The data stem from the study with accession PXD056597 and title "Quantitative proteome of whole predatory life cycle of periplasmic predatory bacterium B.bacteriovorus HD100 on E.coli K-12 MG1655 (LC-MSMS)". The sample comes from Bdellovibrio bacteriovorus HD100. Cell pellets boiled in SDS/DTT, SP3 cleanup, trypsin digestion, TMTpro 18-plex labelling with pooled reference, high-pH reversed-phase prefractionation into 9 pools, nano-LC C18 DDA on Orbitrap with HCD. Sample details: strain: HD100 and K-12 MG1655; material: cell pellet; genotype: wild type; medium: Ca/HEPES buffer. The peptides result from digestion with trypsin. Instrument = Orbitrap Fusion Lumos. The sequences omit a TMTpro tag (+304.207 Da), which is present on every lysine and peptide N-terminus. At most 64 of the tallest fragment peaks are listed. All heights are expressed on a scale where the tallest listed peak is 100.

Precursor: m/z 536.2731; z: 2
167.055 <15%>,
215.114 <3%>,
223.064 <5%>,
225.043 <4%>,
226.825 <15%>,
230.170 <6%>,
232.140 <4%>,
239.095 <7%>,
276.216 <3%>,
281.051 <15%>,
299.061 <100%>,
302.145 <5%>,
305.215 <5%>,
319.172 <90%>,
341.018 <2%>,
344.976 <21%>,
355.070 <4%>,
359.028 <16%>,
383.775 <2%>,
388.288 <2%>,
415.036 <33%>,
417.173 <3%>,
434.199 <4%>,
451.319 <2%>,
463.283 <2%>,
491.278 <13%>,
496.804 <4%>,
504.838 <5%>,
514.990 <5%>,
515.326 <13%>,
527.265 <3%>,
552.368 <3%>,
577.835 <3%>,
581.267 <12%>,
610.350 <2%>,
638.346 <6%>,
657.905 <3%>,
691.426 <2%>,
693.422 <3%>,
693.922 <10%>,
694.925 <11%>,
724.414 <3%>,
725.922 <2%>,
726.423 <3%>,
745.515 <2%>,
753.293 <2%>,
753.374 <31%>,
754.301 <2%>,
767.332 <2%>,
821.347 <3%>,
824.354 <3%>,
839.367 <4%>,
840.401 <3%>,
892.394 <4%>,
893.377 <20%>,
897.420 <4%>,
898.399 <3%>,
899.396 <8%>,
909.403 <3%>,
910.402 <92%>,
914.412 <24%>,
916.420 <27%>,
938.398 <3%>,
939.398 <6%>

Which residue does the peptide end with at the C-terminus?
Arginine, written R.

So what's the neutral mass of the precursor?
The value is 1070.532 Da, the product of (m/z − 1.00728) and 2.

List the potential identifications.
{"GEFDSGR": 0.99}

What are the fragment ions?
  215.114 y2-NH3
  232.140 y2
  302.145 y3-NH3
  305.215 cleaved tag
  319.172 y3
  417.173 y4-NH3
  434.199 y4
  463.283 a2
  491.278 b2
  527.265 precursor-H2O++
  581.267 y5
  610.350 a3
  638.346 b3
  753.374 b4
  840.401 b5
  897.420 b6

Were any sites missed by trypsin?
None were missed.

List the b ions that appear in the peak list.
b2, b3, b4, b5 and b6.

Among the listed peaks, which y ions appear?
y2, y3, y4 and y5.